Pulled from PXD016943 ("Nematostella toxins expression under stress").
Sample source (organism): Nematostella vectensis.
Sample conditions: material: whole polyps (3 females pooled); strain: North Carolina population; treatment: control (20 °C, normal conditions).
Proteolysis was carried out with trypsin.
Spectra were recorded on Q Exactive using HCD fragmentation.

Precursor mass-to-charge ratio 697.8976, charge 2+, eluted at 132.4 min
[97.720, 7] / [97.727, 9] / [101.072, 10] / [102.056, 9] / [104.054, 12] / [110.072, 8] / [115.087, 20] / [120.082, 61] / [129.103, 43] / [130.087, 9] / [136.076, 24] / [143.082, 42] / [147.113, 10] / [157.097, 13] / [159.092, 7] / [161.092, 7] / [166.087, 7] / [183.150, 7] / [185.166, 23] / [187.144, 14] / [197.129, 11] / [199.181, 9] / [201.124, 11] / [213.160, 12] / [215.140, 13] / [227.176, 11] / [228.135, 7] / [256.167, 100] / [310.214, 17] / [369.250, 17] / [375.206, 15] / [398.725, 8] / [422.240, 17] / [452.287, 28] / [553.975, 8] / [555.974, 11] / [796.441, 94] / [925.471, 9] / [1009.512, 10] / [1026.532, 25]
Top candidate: [+43.0058]-VLLTEPPLNPMK (probable, 90%)
Molecular formula: C63H107N15O18S
Precursor mass error: +12.0 ppm
Share of listed intensity explained: 68%
Cleavages seen: 6 of 11
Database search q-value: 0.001
Protein match: Uncharacterized protein (NEMVEDRAFT_v1g186733, A7S7W1)
Observed mass: 1393.781 Da
What each peak is: 147.113 [y1]; 375.206 [y3]; 796.441 [y7]; 398.725 [y7^2+]; 1026.532 [y9]; 143.082 [b1]; 256.167 [b2]; 369.250 [b3]; 129.103 [y1-18]; 130.087 [y1-17]; 1009.512 [y9-17]; 452.287 [b4-18]; 115.087 [a1]; 187.144 [internal LT-28]; 197.129 [internal LT-18]; 199.181 [internal LL-28]; 215.140 [internal LT]; 227.176 [internal LL]; 228.135 [internal LN]; 422.240 [internal PPLN]; 102.056 [imm. E]; 104.054 [imm. M]